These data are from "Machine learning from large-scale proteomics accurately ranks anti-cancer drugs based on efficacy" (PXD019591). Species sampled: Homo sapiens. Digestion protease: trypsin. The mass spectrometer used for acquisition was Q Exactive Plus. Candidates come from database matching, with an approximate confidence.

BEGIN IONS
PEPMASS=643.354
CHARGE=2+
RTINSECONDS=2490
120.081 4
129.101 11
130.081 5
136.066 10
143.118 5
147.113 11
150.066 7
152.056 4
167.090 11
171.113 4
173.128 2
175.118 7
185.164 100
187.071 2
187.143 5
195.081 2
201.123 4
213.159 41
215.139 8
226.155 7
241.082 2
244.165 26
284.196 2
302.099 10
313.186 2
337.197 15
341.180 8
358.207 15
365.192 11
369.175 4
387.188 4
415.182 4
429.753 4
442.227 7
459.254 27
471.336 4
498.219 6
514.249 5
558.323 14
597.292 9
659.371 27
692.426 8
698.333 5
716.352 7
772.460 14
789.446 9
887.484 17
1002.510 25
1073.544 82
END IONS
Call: GILDDSPKEIAK - 0.90
Elemental formula: C56H96N14O20 | Backbone bonds with an ion: 6 of 11 | From protein: F-box only protein 8 (FBXO8, Q9NRD0) | Location: 161-172 | Species: Homo sapiens
Assignments: y1-H2O = 129.101, a2 = 143.118, y1 = 147.113, b2 = 171.113, y2-NH3 = 201.123, b3 = 284.196, b5 = 514.249, b7 = 698.333, y7 = 772.460, y8 = 887.484, y9 = 1002.510